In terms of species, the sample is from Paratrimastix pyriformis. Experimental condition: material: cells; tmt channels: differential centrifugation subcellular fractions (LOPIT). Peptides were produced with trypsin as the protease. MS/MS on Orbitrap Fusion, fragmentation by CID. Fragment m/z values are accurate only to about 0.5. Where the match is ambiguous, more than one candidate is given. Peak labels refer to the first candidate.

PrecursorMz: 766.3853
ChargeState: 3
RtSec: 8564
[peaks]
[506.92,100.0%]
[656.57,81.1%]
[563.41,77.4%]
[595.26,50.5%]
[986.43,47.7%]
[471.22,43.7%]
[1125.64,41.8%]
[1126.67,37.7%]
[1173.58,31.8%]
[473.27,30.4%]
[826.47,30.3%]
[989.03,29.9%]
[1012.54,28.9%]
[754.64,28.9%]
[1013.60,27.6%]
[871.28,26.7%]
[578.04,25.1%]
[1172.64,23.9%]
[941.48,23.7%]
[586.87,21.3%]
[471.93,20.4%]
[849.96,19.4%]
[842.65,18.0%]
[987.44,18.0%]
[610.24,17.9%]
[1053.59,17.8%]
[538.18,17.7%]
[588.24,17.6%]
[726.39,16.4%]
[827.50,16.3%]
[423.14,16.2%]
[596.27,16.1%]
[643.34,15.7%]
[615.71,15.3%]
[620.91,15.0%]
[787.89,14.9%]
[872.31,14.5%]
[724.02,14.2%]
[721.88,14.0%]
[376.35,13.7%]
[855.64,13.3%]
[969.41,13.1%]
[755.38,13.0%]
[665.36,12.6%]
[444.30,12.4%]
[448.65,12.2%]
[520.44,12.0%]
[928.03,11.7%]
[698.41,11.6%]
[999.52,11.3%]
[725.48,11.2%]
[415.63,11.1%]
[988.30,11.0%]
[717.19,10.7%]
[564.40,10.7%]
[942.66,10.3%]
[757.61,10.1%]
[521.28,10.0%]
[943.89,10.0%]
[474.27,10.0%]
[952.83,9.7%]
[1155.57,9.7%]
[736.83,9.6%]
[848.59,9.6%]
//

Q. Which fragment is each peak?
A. y3 423.14 | b7++ 471.22 | b8++ 506.92 | y4 538.18 | b9++ 563.41 | y9++ 586.87 | y5 595.26 | y5 iso1 596.27 | y10++ 643.34 | b10++ 656.57 | b12++ 787.89 | y7 871.28 | y7 iso1 872.31 | b7 941.48 | b7 iso1 942.66 | y8-NH3 969.41 | y8 986.43 | y8 iso1 987.44 | b8 1012.54 | b9 1125.64 | b9 iso1 1126.67 | y9 1172.64

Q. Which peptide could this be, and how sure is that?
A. {"(tmt)-QGVVDNVALWDFEGDTFR": "high, 99%"}

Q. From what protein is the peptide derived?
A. UDENN FLCN/SMCR8-type domain-containing protein (PAPYR_2929, A0ABQ8UQH8), residues 816 to 833.

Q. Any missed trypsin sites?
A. No, none.